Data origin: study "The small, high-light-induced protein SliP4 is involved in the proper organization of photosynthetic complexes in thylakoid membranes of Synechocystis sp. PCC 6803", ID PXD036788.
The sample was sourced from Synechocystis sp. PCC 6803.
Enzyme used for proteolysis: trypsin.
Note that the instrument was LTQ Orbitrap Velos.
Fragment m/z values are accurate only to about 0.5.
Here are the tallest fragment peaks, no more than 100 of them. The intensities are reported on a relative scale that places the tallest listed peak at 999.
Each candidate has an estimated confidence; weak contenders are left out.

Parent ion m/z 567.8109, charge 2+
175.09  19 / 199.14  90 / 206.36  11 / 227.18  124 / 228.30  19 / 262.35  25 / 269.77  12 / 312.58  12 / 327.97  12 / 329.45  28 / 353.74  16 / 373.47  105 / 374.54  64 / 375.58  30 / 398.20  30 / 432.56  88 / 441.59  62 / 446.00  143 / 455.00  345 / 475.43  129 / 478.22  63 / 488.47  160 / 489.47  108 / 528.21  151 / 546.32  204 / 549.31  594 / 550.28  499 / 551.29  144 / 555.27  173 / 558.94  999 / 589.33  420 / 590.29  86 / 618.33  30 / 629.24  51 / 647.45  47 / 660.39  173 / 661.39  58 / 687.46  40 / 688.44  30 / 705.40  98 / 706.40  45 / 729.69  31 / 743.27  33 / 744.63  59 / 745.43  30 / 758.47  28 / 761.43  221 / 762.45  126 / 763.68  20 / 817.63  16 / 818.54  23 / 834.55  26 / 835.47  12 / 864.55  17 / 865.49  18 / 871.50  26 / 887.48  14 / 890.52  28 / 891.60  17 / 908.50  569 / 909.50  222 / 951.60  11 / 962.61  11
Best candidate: LIFTATDPTR
How sure: 99%
Runners-up: none close
Modifications: none | Formula: C51H83N13O16 | Monoisotopic mass: 1133.6081 Da | Precursor error: -0.7 ppm | Intensity explained: 57% | Cleavages seen: 5 of 9 | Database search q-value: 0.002 | Protein: Slr1721 protein (slr1721, P73852) | Position in protein: 189-198 | Protein's organism: Synechocystis sp. | Measured neutral mass: 1133.607 Da
Interpreted peaks:
y4: 488.47
y5: 589.33
y6: 660.39
y7: 761.43
y8: 908.50
y8^2: 455.00
b2: 227.18
b4: 475.43
b5: 546.32
b6: 647.45
y8-H2O: 890.52
y8-H2O^2: 446.00
a2: 199.14
precursor-H2O^2: 558.94
y5 13C: 590.29
y6 13C: 661.39
y8-H2O 13C: 891.60
y8 13C: 909.50